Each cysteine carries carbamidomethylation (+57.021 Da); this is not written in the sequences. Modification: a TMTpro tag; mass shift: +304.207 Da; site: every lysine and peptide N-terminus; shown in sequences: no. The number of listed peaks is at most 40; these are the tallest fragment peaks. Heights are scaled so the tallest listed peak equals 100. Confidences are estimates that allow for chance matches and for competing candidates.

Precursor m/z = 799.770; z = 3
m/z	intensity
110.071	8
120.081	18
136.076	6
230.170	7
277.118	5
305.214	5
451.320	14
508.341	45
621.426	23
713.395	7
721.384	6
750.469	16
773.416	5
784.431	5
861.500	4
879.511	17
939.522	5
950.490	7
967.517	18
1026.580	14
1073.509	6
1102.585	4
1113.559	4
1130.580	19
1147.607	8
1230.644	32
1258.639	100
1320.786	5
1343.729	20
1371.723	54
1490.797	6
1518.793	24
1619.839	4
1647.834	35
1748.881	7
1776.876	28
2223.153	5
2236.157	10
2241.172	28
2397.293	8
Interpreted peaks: 451.320 [y1 +K], 508.341 [y2 +G], 621.426 [y3 +L], 750.469 [y4 +E], 879.511 [y5 +E], 1026.580 [y6 +F], 967.517 [b5], 1130.580 [b6 +Y], 1258.639 [b7 +Q], 1371.723 [b8 +L], 1518.793 [b9 +F], 1647.834 [b10 +E], 1776.876 [b11 +E], 861.500 [y5-H2O], 950.490 [b5-NH3], 1113.559 [b6-NH3], 939.522 [a5], 1102.585 [a6], 1230.644 [a7], 1343.729 [a8], 1490.797 [a9], 1619.839 [a10], 1748.881 [a11], 2397.293 [prec], 277.118 [internal FE], 120.081 [immonium F], 136.076 [immonium Y], 305.214 [tag ion]
Leading candidate: RFTEEYQLFEELGK
Estimated probability: 99%
Modified residues: only the fixed ones
Monoisotopic mass: 2396.2873 Da
Bond coverage: 9 of 13
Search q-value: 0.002
Organism: Rattus norvegicus

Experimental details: The biological source of the sample is Rattus norvegicus. The sample: material: hippocampus; time: young adult (8 weeks old at start); tmt mix: ethanol gavage and water gavage rats; fraction: 1. Peptides were produced with trypsin as the protease. Tandem mass spectra were obtained on Q Exactive HF.